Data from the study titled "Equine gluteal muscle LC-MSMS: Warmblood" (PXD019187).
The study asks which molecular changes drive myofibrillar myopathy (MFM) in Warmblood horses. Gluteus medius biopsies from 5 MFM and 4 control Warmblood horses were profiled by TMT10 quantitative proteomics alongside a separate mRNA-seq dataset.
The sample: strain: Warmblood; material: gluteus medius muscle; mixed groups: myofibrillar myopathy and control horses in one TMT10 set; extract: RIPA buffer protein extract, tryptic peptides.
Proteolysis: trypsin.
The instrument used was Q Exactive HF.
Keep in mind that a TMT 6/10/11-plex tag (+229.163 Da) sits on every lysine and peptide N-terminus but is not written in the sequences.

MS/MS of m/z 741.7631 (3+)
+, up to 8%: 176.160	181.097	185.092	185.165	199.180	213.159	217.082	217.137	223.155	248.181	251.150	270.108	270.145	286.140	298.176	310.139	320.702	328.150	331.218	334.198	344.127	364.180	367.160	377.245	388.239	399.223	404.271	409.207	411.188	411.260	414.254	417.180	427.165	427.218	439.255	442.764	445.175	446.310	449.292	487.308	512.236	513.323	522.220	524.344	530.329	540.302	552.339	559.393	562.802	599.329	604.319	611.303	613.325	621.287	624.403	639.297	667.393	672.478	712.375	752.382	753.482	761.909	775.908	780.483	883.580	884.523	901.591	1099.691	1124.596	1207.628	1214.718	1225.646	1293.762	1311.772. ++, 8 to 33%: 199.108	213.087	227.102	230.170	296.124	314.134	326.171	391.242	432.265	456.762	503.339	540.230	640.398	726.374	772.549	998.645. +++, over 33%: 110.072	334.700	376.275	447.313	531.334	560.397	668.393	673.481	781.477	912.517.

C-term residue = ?
Lysine (K)

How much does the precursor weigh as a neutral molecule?
2222.267 Da, calculated as (m/z − 1.00728) × 3.

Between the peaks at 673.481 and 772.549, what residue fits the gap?
Subtraction gives 99.068, which matches the residue mass of valine (V) (99.068).

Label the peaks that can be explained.
376.275 [y1], 447.313 [y2], 560.397 [y3], 673.481 [y4], 772.549 [y5], 901.591 [y6], 998.645 [y7], 1099.691 [y8], 1214.718 [y9], 1311.772 [y10], 331.218 [b1], 432.265 [b2], 531.334 [b3], 668.393 [b4], 334.700 [b4++], 781.477 [b5], 391.242 [b5++], 912.517 [b6], 456.762 [b6++], 1124.596 [b8], 562.802 [b8++], 1225.646 [b9], 613.325 [b9++], 726.374 [b11++], 775.908 [b12++], 883.580 [y6-H2O], 1293.762 [y10-H2O], 414.254 [b2-H2O], 513.323 [b3-H2O], 1207.628 [b9-H2O], 604.319 [b9-H2O++], 404.271 [a2], 503.339 [a3], 640.398 [a4], 753.482 [a5], 884.523 [a6], 181.097 [internal TP-H2O], 185.092 [internal PD-CO], 185.165 [internal VL-CO], 199.108 [internal TP], 213.087 [internal PD], 213.159 [internal VL], 217.082 [internal DT], 223.155 [internal HI-CO], 227.102 [internal PE], 251.150 [internal HI], 296.124 [internal PDT-H2O], 310.139 [internal TPE-H2O], 314.134 [internal PDT], 326.171 [internal PEV], 328.150 [internal TPE], 344.127 [internal MPD], 411.188 [internal PDTP], 427.218 [internal TPEV], 439.255 [internal PEVL], 445.175 [internal MPDT], 540.230 [internal PDTPE], 552.339 [internal PEVLL], 639.297 [internal PDTPEV], 110.072 [imm(H)], 230.170 [tag ion]

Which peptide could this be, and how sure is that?
TTVHIMPDTPEVLLAK (prob. 0.99)

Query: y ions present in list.
y1, y2, y3, y4, y5, y6, y7, y8, y9 and y10.

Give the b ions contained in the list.
b1, b2, b3, b4, b5, b6, b8, b9, b11 and b12.

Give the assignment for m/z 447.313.
m/z 447.313: y2, the last 2 residues (AK), charge 1+.

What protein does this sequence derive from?
Nebulin (NEB, F6U1P4), residues 2728 to 2743.